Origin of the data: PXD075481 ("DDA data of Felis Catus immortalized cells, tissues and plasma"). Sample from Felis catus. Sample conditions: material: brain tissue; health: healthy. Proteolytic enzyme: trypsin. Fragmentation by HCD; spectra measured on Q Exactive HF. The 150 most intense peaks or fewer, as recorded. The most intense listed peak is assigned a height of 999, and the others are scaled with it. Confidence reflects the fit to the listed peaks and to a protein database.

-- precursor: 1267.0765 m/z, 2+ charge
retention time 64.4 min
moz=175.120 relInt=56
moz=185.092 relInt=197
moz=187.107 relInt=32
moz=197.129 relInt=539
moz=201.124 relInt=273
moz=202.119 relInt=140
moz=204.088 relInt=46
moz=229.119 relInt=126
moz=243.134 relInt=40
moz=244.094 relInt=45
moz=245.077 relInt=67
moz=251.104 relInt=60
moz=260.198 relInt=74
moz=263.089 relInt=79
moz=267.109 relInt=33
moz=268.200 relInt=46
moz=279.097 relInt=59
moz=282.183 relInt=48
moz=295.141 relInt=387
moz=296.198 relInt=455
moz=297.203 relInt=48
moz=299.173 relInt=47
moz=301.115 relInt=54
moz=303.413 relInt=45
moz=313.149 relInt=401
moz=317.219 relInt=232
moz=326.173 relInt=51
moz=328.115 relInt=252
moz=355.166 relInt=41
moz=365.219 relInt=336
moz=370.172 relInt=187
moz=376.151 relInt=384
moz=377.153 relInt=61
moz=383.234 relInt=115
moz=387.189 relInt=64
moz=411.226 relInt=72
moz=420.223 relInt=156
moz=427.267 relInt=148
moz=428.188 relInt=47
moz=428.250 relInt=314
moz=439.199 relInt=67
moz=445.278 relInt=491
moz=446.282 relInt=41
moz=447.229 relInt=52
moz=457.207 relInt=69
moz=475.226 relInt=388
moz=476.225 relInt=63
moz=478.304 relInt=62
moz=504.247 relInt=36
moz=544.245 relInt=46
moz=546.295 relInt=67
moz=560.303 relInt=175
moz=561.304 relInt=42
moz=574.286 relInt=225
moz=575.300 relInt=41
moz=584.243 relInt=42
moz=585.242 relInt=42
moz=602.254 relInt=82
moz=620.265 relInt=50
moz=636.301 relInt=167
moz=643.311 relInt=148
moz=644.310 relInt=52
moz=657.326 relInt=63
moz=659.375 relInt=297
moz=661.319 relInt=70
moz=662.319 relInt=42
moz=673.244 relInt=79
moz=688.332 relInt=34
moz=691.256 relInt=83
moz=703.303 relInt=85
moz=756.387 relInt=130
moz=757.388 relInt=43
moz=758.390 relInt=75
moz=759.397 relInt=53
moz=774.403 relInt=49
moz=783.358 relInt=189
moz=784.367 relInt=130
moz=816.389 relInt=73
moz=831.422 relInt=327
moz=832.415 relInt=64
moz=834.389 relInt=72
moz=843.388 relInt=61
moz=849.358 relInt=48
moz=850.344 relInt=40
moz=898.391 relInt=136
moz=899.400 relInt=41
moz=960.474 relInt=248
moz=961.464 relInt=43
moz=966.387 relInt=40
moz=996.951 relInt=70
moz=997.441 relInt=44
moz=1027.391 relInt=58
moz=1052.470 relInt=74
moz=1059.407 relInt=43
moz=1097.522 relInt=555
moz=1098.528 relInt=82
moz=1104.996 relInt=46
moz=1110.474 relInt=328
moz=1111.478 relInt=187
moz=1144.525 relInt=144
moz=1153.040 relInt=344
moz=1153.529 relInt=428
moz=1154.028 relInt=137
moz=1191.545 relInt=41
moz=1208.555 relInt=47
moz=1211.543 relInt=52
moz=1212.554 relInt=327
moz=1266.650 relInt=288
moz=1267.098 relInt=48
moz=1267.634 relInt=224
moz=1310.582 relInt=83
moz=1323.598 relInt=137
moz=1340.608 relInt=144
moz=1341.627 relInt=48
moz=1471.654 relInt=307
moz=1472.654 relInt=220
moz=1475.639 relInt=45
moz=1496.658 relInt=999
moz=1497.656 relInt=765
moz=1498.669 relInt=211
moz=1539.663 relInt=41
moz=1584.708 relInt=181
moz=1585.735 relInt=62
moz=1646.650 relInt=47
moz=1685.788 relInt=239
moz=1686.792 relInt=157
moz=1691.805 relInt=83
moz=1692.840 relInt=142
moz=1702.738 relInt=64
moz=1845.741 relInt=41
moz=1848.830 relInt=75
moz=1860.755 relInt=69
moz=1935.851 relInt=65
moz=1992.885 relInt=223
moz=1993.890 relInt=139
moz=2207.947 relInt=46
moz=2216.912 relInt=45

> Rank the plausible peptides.
DLPSQGSYTLMQDHEGDVDQGLK
Confidence: secure, 99%

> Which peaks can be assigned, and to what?
260.20 y2
317.22 y3
445.28 y4
560.30 y5
659.38 y6
774.40 y7
831.42 y8
960.47 y9
1097.52 y10
1212.55 y11
1340.61 y12
1471.65 y13
1584.71 y14
1685.79 y15
843.39 y15++
1848.83 y16
1935.85 y17
1992.89 y18
996.95 y18++
2207.95 y20
1153.04 y21++
229.12 b2
326.17 b3
1702.74 b15
2216.91 b20
427.27 y4-H2O
428.25 y4-NH3
756.39 y7-H2O
1323.60 y12-NH3
834.39 y15-H2O++
1052.47 y19-NH3++
1144.53 y21-NH3++
201.12 a2
295.14 int(PSQ-H2O)
299.17 int(QGL)
301.12 int(DQG)
313.15 int(PSQ)
370.17 int(PSQG)
457.21 int(PSQGS)
620.27 int(PSQGSY)
446.28 y4 iso1
561.30 y5 iso1
757.39 y7-H2O iso1
1098.53 y10 iso1
1472.65 y13 iso1
1686.79 y15 iso1
1993.89 y18 iso1